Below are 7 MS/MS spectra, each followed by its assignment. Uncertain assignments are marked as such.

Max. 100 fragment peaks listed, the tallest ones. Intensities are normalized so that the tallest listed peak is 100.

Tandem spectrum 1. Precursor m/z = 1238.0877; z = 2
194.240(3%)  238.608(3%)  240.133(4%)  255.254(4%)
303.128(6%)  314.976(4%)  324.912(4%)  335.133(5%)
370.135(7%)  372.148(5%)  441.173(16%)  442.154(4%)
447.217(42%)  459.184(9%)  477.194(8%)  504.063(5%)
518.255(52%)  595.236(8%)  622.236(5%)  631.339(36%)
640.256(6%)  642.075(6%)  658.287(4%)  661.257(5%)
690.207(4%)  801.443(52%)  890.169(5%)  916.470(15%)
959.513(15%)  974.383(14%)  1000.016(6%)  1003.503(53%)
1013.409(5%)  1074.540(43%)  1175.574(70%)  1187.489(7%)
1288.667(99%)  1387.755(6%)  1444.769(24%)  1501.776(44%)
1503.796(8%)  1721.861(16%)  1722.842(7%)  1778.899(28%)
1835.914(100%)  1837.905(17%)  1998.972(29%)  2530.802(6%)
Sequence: SSSSGAYGGGYGGVLTASDGLLAGNEK
Match probability: 0.99
Other candidates: none in contention
Species: Homo sapiens
Identified fragments: 303.13 is internal SSGA; 335.13 is internal YGGG; 372.15 is internal AGNE; 447.22 is y4; 459.18 is b6-H2O; 477.19 is b6; 518.26 is y5; 622.24 is b7-H2O; 631.34 is y6; 640.26 is b7; 801.44 is y8; 916.47 is y9; 974.38 is b11; 1003.50 is y10; 1013.41 is b12-H2O; 1074.54 is y11; 1175.57 is y12; 1187.49 is b14; 1288.67 is y13; 1387.76 is y14; 1444.77 is y15; 1501.78 is y16; 1721.86 is y18; 1778.90 is y19; 1835.91 is y20; 1998.97 is y21

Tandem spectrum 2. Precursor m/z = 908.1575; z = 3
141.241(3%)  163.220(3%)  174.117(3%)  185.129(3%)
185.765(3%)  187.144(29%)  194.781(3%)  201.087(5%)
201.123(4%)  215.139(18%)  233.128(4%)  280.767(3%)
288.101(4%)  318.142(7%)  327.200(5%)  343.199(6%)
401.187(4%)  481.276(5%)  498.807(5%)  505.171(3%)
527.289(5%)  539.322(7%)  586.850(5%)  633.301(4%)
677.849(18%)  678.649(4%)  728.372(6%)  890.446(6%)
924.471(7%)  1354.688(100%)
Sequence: TISALAIAALAEAATPYGIESFDSVLK
Match probability: 0.60
Other candidates: something unlisted - 0.40
Identified fragments: 185.13 is internal AL; 187.14 is a2; 201.09 is internal AE; 201.12 is internal IS; 215.14 is b2; 318.14 is internal PYG; 327.20 is internal AIAA; 343.20 is internal SALA; 539.32 is b6-H2O; 677.85 is y12²⁺; 728.37 is y13²⁺; 890.45 is y17-H2O²⁺; 924.47 is y8; 1354.69 is y12

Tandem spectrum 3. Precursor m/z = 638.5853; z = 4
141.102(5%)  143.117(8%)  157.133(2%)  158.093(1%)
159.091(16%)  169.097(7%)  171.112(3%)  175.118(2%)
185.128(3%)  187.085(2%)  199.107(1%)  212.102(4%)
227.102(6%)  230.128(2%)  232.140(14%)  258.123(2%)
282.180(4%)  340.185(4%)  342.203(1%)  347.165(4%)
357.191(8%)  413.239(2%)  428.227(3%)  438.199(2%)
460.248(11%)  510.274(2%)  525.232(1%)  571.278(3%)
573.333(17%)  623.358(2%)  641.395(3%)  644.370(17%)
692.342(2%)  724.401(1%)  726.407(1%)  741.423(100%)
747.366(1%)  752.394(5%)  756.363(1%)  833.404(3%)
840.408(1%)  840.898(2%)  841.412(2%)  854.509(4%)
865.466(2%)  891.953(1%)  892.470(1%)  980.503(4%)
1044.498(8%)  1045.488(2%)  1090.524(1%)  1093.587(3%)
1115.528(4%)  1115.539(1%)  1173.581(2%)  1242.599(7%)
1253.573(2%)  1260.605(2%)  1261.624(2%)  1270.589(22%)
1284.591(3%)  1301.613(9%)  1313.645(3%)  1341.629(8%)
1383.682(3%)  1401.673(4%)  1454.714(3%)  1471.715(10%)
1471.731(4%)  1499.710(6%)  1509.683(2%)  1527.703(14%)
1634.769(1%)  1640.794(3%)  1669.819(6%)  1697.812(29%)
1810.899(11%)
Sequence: GLWAPNLHFHSPNPEIPALLDGR
Match probability: 0.99
Other candidates: none in contention
Species: Homo sapiens
Identified fragments: 141.10 is internal AP-CO; 143.12 is a2; 157.13 is internal AL-CO; 158.09 is y1-NH3; 159.09 is imm(W); 169.10 is internal AP; 171.11 is b2; 175.12 is y1; 185.13 is internal AL; 199.11 is internal PE-CO; 212.10 is internal PN; 227.10 is internal PE; 230.13 is internal WA-CO; 232.14 is y2; 258.12 is internal WA; 282.18 is internal IPA; 340.19 is internal PEI; 342.20 is internal LLD; 347.17 is y3; 357.19 is b3; 413.24 is internal ALLD; 428.23 is b4; 438.20 is internal PNPE; 460.25 is y4; 573.33 is y5; 644.37 is y6; 724.40 is y7-NH3; 741.42 is y7; 840.41 is b15-H2O²⁺; 840.90 is b15-NH3²⁺; 854.51 is y8; 891.95 is y16-NH3²⁺; 1173.58 is b10; 1242.60 is b11-H2O; 1471.72 is b13; 1669.82 is a15; 1697.81 is b15; 1810.90 is b16

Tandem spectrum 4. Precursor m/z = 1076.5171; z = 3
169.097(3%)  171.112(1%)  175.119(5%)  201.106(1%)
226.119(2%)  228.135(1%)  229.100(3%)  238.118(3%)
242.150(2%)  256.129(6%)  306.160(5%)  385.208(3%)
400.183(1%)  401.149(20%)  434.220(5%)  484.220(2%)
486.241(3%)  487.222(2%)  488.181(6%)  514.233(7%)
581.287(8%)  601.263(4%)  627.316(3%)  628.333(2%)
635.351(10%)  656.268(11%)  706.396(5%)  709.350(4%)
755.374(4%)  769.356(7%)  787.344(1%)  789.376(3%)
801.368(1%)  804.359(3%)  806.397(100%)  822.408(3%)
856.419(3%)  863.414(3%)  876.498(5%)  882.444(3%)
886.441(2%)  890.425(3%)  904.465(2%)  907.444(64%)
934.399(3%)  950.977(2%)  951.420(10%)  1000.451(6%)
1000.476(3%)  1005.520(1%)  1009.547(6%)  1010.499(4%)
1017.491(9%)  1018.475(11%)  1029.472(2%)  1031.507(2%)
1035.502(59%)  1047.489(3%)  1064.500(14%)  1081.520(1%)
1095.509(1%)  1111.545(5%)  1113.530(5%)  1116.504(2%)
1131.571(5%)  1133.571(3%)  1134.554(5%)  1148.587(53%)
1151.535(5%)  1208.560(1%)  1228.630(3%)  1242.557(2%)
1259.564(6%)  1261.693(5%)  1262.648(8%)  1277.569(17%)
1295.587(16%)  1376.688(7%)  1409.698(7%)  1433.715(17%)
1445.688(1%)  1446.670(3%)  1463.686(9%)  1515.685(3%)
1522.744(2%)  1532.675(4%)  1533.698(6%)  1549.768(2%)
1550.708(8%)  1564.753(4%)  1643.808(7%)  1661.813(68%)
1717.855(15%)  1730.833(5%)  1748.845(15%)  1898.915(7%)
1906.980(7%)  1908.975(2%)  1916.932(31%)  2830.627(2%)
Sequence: VASSSSGNNFLSGSP(+15.99)ASPMGDILQTPQFQMR
Match probability: 0.60
Other candidates: VASSSSGNNFLSGSPASPM(+15.99)GDILQTPQFQMR - 0.30
Species: Homo sapiens
Identified fragments (top candidate): 171.11 is b2; 175.12 is y1; 201.11 is internal PM-CO; 226.12 is internal PQ; 229.10 is internal PM; 238.12 is internal ASP-H2O; 242.15 is internal LQ; 256.13 is internal ASP; 306.16 is y2; 401.15 is internal PMGD; 434.22 is y3; 514.23 is internal PMGDI; 581.29 is y4; 627.32 is internal PMGDIL; 709.35 is y5; 789.38 is y6-NH3; 804.36 is b9; 806.40 is y6; 822.41 is y14-H2O²⁺; 890.43 is y7-NH3; 907.44 is y7; 934.40 is b10-NH3; 951.42 is b10; 1010.50 is y18²⁺; 1017.49 is y8-H2O; 1018.48 is y8-NH3; 1035.50 is y8; 1047.49 is b11-NH3; 1064.50 is b11; 1131.57 is y9-NH3; 1148.59 is y9; 1151.54 is b12; 1208.56 is b13; 1261.69 is y10; 1277.57 is b14-H2O; 1295.59 is b14; 1376.69 is y11; 1433.72 is y12; 1564.75 is y13; 1643.81 is y14-H2O; 1661.81 is y14; 1730.83 is y15-H2O; 1748.85 is y15

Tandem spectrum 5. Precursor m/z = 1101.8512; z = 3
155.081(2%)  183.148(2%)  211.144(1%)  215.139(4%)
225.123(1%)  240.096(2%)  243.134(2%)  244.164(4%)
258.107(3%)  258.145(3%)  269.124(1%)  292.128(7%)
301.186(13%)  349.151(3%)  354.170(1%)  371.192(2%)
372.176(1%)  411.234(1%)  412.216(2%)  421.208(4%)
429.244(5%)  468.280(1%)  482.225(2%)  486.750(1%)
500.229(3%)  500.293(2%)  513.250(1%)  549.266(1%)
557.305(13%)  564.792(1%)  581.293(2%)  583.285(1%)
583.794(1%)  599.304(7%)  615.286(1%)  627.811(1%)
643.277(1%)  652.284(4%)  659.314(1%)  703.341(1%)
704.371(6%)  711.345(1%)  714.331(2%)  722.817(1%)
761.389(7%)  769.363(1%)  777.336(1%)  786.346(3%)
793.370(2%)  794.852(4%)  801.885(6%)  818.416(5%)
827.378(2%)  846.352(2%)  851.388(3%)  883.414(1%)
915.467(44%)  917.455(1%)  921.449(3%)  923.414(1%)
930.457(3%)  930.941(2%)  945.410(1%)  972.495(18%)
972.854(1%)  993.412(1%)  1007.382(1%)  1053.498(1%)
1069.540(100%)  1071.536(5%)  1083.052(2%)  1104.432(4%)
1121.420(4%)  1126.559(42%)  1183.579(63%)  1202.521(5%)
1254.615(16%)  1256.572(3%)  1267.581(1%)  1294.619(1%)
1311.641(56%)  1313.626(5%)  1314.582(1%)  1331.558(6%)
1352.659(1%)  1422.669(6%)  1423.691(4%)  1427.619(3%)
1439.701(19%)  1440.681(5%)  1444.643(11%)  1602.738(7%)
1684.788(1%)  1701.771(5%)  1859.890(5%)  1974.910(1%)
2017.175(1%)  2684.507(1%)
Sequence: ELEQVC(+305.07)NPIISGLYQGAGGPGPGGFGAQGPK
Match probability: 0.90
Other candidates: none in contention
Species: Homo sapiens
Identified fragments: 155.08 is internal GP; 183.15 is internal PI-CO; 211.14 is internal PI; 215.14 is a2; 225.12 is b2-H2O; 240.10 is internal EQ-H2O; 243.13 is b2; 244.16 is y2; 258.11 is internal EQ; 258.15 is internal ISG; 269.12 is internal GGPG; 292.13 is internal YQ; 301.19 is y3; 349.15 is internal YQG; 354.17 is b3-H2O; 371.19 is internal LEQ; 372.18 is b3; 411.23 is y4-H2O; 412.22 is y4-NH3; 421.21 is internal SGLY; 429.24 is y4; 468.28 is internal PIISG; 482.23 is b4-H2O; 486.75 is y11²⁺; 500.23 is b4; 557.31 is y6; 581.29 is b5-H2O; 599.30 is b5; 627.81 is y15²⁺; 704.37 is y7; 761.39 is y8; 793.37 is y18-NH3²⁺; 801.89 is y18²⁺; 818.42 is y9; 915.47 is y10; 921.45 is y21-H2O²⁺; 930.46 is y21²⁺; 972.50 is y11; 1007.38 is b6; 1069.54 is y12; 1083.05 is y24-H2O²⁺; 1121.42 is b7; 1126.56 is y13; 1183.58 is y14; 1254.62 is y15; 1294.62 is y16-NH3; 1311.64 is y16; 1331.56 is b9; 1422.67 is y17-NH3; 1427.62 is b10-NH3; 1439.70 is y17; 1444.64 is b10; 1602.74 is y18; 1701.77 is b13; 1859.89 is y21; 1974.91 is b15-H2O

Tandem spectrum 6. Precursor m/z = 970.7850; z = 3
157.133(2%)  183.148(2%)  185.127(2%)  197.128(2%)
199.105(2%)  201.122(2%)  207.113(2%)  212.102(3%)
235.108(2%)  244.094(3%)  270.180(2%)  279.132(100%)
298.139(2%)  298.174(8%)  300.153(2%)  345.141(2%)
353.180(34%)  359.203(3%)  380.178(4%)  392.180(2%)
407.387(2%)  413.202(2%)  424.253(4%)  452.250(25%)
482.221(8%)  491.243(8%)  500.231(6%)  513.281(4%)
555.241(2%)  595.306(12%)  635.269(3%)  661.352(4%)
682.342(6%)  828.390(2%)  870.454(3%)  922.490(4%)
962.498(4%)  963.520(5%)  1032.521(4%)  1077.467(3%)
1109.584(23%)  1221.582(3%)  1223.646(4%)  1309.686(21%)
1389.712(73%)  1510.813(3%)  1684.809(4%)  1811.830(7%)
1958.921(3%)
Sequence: ASFEEASNQLINHIEQFLDTNETPY
Match probability: 0.90
Other candidates: none in contention
Species: Homo sapiens
Identified fragments: 279.13 is y2; 345.14 is internal TNE; 380.18 is y3; 635.27 is b6; 1077.47 is b10; 1811.83 is b16; 1958.92 is b17

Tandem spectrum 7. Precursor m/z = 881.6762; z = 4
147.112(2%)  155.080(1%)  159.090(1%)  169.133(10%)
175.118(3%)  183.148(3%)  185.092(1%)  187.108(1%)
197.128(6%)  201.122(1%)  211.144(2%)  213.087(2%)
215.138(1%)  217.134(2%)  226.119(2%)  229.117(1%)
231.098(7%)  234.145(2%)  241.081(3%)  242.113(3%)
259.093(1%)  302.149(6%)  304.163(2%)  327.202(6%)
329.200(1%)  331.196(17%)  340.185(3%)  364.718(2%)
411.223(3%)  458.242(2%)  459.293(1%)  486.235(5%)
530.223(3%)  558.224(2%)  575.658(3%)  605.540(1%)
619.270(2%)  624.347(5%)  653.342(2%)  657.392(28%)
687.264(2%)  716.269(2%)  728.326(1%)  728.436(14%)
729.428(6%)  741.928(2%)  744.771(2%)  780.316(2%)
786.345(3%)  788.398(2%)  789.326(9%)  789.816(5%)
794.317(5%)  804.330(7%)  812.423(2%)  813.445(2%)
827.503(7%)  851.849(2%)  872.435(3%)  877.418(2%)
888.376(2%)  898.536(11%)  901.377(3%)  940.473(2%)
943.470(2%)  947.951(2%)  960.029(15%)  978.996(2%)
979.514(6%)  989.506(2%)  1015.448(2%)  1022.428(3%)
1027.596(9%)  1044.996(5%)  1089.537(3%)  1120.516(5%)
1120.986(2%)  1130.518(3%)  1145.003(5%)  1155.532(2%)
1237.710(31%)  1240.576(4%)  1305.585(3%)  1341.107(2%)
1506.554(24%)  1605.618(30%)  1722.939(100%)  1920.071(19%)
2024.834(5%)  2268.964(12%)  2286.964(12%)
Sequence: EEGPYEVEVTYDGVPVPGSPFPLEAVAPTKPSK plus a calcium ion in place of two protons (+37.947 Da), site not determined
Match probability: 0.90
Other candidates: none in contention
Species: Homo sapiens
Identified fragments: 147.11 is y1; 155.08 is internal GP; 169.13 is internal VP-CO; 183.15 is internal PL-CO; 185.09 is internal SP; 197.13 is internal VP; 201.12 is internal VT; 211.14 is internal PL; 229.12 is internal EV; 231.10 is a2; 234.15 is y2; 241.08 is b2-H2O; 242.11 is internal PGS; 259.09 is b2; 327.20 is internal PTK; 329.20 is y6²⁺; 331.20 is y3; 340.19 is internal PLE; 364.72 is y7²⁺; 411.22 is internal PLEA; 459.29 is y4; 486.24 is internal PGSPF; 558.22 is b5-H2O; 657.39 is y6; 687.26 is b6-H2O; 728.44 is y7; 804.33 is b7; 813.45 is y16²⁺; 827.50 is y8; 877.42 is precursor-NH3⁴⁺; 898.54 is y9; 940.47 is y27³⁺; 960.03 is y19²⁺; 1237.71 is y12; 1506.55 is b13; 1605.62 is b14; 1722.94 is y17; 2024.83 is b19-H2O; 2268.96 is b21-H2O; 2286.96 is b21

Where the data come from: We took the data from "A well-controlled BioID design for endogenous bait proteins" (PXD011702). Taxon: Homo sapiens. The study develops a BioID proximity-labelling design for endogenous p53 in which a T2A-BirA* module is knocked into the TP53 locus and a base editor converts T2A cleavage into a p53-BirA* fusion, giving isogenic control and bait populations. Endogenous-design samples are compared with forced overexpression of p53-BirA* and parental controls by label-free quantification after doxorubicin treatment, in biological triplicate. The sample was digested using trypsin. Source instrument: Q Exactive. Note that fragments of known charge are reported as if singly charged.